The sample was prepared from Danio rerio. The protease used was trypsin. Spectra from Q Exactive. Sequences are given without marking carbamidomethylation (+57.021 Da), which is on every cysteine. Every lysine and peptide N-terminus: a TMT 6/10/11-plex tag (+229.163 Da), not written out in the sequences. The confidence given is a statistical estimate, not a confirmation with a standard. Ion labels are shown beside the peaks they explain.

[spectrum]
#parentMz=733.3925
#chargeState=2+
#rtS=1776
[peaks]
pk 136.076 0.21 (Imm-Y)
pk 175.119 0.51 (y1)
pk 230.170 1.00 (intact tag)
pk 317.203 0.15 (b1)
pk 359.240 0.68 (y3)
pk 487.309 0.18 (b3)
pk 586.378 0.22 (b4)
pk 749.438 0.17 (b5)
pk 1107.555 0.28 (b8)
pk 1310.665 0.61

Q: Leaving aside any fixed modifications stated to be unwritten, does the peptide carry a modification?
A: Negative.

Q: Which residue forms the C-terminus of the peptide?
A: Arginine, written R.

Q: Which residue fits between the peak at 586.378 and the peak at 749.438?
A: They sit 163.060 apart, and that matches tyrosine (Y) (residue mass 163.063).

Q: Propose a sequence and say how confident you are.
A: {"SLGVYNEDLAR": 0.99}

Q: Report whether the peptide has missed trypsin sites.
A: No site was missed.

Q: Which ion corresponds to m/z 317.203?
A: The peak at m/z 317.203 is assigned to b1, which represents the first residue (S), charge 1+.